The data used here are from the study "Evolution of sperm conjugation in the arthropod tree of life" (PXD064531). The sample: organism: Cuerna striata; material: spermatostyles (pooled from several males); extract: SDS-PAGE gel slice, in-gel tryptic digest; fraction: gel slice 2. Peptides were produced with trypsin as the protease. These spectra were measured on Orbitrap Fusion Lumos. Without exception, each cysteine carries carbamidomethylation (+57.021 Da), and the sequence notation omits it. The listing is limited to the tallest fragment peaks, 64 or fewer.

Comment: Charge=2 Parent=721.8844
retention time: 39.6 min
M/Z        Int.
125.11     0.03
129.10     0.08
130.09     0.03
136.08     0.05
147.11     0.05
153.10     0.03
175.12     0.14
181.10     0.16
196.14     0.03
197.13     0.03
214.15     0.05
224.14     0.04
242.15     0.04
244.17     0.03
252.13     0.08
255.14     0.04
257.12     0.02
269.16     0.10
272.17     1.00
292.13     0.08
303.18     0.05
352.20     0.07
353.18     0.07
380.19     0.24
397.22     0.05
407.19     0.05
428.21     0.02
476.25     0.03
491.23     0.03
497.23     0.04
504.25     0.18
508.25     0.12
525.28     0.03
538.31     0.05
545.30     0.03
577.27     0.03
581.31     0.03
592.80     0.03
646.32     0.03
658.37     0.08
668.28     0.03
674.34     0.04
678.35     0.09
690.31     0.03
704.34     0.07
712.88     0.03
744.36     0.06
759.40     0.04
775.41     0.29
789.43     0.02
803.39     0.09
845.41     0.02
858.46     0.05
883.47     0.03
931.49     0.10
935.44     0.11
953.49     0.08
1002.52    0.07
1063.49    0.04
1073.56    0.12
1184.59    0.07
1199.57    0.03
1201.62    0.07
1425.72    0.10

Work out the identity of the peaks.
y1+ 175.12 | a2+ 214.15 | b2-H2O+ 224.14 | b2+ 242.15 | y2+ 303.18 | b3-H2O+ 352.20 | b3-NH3+ 353.18 | y4+ 545.30 | y10-NH3++ 592.80 | y5+ 674.34 | precursor-H2O++ 712.88 | y6+ 803.39 | y7+ 931.49 | y8+ 1002.52 | y9+ 1073.56 | y10-NH3+ 1184.59 | y10+ 1201.62

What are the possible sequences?
QLQAAKEELEQR
Probability correct: 0.99

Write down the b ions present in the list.
b2.

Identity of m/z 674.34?
For m/z 674.34, the assignment is y5+: the last 5 residues (ELEQR), charge 1+.